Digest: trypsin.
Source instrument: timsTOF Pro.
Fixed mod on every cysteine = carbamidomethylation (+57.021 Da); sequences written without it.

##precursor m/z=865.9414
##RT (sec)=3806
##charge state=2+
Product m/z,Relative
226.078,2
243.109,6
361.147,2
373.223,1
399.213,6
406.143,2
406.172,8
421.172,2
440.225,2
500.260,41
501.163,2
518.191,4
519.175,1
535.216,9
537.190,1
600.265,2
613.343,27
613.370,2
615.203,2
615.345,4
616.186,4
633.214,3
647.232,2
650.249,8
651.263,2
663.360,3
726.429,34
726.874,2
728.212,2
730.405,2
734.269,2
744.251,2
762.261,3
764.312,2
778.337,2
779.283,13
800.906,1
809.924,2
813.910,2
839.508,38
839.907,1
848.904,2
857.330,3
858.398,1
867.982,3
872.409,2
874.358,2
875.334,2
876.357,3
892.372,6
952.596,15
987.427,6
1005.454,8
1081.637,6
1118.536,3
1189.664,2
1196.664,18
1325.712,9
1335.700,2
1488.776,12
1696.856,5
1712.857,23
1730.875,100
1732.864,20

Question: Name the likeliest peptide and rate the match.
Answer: NQYEDEILLITSHR, 99%

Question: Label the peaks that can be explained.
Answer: y3 = 399.213, y4 = 500.260, y5 = 613.343, y6 = 726.429, y7 = 839.508, y8 = 952.596, y9 = 1081.637, y10 = 1196.664, y11 = 1325.712, y11^2 = 663.360, y12 = 1488.776, b2 = 243.109, b3 = 406.172, b4 = 535.216, b5 = 650.249, b6 = 779.283, b7 = 892.372, b8 = 1005.454, b9 = 1118.536, b4-17 = 518.191, b5-17 = 633.214, b6-17 = 762.261, b7-18 = 874.358, b7-17 = 875.334, precursor = 1730.875, internal QYE = 421.172

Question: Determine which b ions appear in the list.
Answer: b2, b3, b4, b5, b6, b7, b8 and b9.

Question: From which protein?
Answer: diphosphoinositol-polyphosphate diphosphatase (EDS130_LOCUS39046, A0A815P3B5, Adineta ricciae), residues 94 to 107 (not unique: other genes encoding it, 1).

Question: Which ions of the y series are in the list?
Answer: y3, y4, y5, y6, y7, y8, y9, y10, y11 and y12.

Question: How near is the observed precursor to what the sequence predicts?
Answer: Calculated m/z: 865.9390; error: +2.7 ppm.